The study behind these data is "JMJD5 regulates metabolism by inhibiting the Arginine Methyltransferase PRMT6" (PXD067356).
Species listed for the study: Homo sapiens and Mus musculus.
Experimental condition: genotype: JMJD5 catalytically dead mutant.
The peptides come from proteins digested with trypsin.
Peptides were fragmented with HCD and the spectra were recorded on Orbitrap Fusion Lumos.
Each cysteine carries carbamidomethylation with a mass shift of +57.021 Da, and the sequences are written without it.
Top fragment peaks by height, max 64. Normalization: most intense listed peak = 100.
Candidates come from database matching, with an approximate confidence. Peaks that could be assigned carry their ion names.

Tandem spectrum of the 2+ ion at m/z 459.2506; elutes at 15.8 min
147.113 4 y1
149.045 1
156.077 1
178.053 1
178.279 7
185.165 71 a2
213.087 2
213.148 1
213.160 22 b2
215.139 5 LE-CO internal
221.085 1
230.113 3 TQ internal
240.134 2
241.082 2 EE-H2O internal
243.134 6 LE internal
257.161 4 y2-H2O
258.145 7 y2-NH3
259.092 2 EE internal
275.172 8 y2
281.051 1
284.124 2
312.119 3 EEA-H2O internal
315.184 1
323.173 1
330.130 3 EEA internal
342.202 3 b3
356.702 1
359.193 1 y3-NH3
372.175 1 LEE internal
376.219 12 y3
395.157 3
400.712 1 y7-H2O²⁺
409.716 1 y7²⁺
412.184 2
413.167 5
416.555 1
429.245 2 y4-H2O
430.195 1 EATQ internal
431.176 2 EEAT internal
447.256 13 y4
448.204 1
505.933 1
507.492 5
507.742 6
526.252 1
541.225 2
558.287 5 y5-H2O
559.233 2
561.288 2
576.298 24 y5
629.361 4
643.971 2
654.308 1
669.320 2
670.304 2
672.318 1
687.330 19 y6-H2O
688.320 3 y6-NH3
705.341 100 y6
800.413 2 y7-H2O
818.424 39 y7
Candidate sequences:
* VLEEATQK, probability 99%
Chemical formula: C39H68N10O15
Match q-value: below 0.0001
Source protein: Tyrosine-protein phosphatase non-receptor type 21 (PTPN21, Q16825)
Location: 180-187
Species: Homo sapiens
Residues the ladder does not order: none